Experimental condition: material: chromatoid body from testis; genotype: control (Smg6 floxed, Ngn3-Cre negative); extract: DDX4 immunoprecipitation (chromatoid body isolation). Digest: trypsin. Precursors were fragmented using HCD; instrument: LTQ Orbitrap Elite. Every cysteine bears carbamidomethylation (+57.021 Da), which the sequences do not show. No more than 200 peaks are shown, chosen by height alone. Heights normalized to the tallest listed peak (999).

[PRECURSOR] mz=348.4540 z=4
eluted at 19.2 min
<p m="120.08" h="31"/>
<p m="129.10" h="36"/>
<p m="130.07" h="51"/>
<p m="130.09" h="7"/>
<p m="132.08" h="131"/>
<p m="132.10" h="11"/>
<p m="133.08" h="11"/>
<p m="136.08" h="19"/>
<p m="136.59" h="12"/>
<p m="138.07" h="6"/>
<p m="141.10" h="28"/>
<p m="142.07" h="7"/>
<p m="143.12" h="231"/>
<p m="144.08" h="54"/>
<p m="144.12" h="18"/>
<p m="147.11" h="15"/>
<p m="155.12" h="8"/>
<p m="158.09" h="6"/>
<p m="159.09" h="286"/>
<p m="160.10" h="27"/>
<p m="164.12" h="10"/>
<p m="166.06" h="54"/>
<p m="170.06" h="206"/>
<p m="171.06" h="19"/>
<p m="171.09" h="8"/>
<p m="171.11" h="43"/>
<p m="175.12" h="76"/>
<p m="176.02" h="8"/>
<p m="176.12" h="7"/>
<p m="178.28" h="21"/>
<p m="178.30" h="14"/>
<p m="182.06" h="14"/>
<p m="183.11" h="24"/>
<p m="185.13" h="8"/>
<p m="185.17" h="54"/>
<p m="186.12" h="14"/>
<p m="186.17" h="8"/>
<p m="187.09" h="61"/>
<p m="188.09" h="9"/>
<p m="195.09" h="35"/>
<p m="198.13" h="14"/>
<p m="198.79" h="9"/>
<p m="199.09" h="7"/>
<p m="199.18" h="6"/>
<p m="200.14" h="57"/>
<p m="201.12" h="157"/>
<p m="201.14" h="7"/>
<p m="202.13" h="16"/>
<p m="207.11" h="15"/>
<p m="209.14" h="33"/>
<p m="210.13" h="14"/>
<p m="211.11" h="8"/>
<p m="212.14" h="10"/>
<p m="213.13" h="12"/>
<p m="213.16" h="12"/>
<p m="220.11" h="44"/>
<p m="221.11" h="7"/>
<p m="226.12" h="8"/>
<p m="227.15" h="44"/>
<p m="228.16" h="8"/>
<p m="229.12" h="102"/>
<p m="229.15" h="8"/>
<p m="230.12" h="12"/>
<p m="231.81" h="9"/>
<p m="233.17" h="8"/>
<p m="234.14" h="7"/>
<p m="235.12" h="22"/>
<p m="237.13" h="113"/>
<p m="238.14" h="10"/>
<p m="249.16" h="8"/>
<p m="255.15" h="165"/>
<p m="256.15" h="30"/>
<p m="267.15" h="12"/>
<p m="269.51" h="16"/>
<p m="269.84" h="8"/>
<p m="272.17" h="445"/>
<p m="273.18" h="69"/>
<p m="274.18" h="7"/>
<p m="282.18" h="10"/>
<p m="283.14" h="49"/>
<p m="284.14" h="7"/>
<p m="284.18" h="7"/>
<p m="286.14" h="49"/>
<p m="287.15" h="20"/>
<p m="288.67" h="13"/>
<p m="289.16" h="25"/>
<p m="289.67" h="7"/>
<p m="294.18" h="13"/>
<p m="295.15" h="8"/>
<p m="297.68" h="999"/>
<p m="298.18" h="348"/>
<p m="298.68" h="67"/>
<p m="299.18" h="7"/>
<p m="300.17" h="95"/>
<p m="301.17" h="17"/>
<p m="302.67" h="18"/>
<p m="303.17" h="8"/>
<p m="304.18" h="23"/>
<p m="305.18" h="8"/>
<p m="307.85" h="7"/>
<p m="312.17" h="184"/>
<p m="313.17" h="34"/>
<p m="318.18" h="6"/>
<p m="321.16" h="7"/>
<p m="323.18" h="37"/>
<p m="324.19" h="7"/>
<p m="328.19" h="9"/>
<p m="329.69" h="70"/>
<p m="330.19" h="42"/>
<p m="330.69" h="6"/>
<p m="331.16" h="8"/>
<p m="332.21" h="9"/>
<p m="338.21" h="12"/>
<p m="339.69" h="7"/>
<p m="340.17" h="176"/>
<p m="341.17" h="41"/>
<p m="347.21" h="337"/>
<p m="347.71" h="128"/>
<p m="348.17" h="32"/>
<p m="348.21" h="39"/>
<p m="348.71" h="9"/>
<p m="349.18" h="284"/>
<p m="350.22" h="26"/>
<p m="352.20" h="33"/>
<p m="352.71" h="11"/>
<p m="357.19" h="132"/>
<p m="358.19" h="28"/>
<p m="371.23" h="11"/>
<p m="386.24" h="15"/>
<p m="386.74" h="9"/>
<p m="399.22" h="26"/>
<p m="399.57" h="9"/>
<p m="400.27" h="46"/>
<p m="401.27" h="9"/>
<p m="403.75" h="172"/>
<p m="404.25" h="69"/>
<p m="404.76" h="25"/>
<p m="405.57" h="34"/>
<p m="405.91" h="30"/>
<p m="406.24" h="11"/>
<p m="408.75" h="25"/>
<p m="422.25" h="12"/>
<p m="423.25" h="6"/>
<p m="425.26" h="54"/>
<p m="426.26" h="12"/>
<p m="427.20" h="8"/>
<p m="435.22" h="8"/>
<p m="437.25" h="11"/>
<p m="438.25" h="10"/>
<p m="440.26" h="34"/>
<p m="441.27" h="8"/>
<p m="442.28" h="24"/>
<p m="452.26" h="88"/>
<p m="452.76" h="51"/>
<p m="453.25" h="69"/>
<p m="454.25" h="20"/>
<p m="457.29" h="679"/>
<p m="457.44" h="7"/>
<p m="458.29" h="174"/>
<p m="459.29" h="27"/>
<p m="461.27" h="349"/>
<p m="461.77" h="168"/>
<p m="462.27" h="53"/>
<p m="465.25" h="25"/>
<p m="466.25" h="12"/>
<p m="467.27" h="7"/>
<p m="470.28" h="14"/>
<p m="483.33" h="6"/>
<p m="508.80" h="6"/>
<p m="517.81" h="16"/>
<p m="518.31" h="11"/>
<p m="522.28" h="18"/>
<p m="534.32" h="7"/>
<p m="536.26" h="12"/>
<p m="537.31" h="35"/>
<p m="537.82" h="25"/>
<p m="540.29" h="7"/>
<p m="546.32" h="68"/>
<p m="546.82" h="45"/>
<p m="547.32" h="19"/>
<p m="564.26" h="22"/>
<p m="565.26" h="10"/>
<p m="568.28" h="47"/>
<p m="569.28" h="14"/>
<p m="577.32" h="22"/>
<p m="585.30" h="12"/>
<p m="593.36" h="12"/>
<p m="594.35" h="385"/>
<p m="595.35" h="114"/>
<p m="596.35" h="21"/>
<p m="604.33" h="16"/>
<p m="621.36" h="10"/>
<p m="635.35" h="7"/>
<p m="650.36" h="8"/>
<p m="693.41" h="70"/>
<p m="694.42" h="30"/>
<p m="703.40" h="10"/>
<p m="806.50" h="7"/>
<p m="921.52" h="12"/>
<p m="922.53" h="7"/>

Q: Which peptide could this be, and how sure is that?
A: WIGLDLVHGKPR - 99%

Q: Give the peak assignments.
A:
136.59: y2++
143.12: int. IG-CO
144.12: int. IG-CO 13C
158.09: y1-NH3+
159.09: Imm-W
160.10: Imm-W 13C
171.11: int. IG
175.12: y1+
176.12: y1+ 13C
185.17: int. LV-CO
186.12: int. GK
186.17: int. LV-CO 13C
195.09: int. HG
198.79: y5+++
201.12: int. LD-CO
202.13: int. LD-CO 13C
209.14: int. VH-CO
213.16: int. LV
229.12: int. LD
229.15: y4++
230.12: int. LD 13C
231.81: y6+++
237.13: int. VH
238.14: int. VH 13C
255.15: y2-NH3+
256.15: y2-NH3+ 13C
269.51: y7+++
269.84: y7+++ 13C
272.17: y2+
273.18: y2+ 13C
274.18: y2+ 13C2
286.14: int. GLD
289.16: y5-NH3++
289.67: y5-NH3++ 13C
297.68: y5++
298.18: y5++ 13C
298.68: y5++ 13C2
299.18: y5++ 13C3
300.17: b2+
301.17: b2+ 13C
307.85: y8+++
323.18: int. HGK
324.19: int. HGK 13C
328.19: int. DLV
350.22: int. LVH
357.19: b3+
358.19: b3+ 13C
399.22: int. IGLD
400.27: y3+
401.27: y3+ 13C
403.75: y7++
404.25: y7++ 13C
404.76: y7++ 13C2
422.25: int. VHGK
440.26: y4-NH3+
441.27: y4-NH3+ 13C
442.28: a4+
452.26: b4-H2O+
457.29: y4+
458.29: y4+ 13C
459.29: y4+ 13C2
461.27: y8++
461.77: y8++ 13C
462.27: y8++ 13C2
465.25: int. DLVH
470.28: b4+
508.80: y9-H2O++
517.81: y9++
518.31: y9++ 13C
537.31: y10-H2O++
537.82: y10-H2O++ 13C
546.32: y10++
546.82: y10++ 13C
547.32: y10++ 13C2
577.32: y5-NH3+
585.30: b5+
594.35: y5+
595.35: y5+ 13C
596.35: y5+ 13C2
693.41: y6+
694.42: y6+ 13C
806.50: y7+
921.52: y8+
922.53: y8+ 13C

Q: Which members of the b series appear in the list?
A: b2, b3, b4 and b5.